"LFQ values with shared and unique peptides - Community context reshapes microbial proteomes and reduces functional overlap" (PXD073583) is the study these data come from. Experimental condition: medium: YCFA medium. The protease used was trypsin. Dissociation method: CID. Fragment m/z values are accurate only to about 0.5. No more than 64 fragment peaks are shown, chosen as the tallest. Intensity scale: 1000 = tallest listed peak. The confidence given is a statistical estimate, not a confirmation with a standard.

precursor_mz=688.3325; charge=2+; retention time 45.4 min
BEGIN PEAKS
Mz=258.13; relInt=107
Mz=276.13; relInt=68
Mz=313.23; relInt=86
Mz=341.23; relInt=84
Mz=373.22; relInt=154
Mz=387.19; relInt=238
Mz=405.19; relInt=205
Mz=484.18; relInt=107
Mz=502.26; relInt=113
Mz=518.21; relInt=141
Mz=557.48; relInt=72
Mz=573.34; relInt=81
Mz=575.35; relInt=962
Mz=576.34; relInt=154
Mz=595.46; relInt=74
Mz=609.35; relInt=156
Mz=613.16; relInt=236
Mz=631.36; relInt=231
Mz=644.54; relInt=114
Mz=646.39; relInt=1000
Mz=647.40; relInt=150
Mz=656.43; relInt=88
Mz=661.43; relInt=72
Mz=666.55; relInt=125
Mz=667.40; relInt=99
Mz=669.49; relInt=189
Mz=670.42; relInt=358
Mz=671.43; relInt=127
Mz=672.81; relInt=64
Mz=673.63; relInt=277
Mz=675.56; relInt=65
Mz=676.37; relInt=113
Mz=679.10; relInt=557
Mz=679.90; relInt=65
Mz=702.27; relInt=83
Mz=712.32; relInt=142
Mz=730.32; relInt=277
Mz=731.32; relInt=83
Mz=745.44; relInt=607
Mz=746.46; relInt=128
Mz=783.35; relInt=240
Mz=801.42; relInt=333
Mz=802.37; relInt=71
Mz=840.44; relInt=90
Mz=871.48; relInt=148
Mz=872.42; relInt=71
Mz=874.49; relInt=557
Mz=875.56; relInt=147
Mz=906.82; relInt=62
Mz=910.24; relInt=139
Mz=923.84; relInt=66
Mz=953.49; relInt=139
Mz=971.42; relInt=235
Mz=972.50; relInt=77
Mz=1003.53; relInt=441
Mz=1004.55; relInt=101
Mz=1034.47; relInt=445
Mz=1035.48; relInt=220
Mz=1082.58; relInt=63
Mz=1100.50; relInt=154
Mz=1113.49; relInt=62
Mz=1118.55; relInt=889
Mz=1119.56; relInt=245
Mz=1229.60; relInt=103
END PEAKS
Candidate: TGVDEEVAGLEEK (confidence 0.99)
Molecular formula: C57H94N14O25
Error: -0.7 ppm
Bonds covered: 11 of 12
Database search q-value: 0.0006
Taxon: Butyrivibrio fibrisolvens
Stretches of unproven order: T1-G2
What each peak is:
276.13,y2
405.19,y3
518.21,y4
575.35,y5
646.39,y6
745.44,y7
874.49,y8
1003.53,y9
1118.55,y10
609.35,y11++
258.13,b3
373.22,b4
502.26,b5
631.36,b6
730.32,b7
801.42,b8
971.42,b10
1100.50,b11
1229.60,b12
387.19,y3-H2O
484.18,b5-H2O
712.32,b7-H2O
783.35,b8-H2O
840.44,b9-H2O
953.49,b10-H2O
1082.58,b11-H2O
679.10,prec-H2O++
576.34,y5 iso1
647.40,y6 iso1
731.32,b7 iso1
746.46,y7 iso1
802.37,b8 iso1
875.56,y8 iso1
972.50,b10 iso1
1004.55,y9 iso1
1119.56,y10 iso1